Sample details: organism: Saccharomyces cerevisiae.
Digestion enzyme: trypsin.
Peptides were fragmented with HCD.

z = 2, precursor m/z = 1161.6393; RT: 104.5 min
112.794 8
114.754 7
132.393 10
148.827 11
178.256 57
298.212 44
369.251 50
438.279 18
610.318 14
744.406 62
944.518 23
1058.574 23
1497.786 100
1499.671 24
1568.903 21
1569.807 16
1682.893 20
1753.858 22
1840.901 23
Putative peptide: ALIAISANAPLDDISIGPNSLTR, probability 90%
Theoretical neutral mass: 2321.2591 Da; Error: +2.1 ppm; Intensity explained: 54%; Bonds covered: 6 of 22; Observed mass: 2321.264 Da
Annotated peaks: 1497.79 is y14; 744.41 is y7; 369.25 is b4; 298.21 is b3; 944.52 is y9; 1682.89 is y16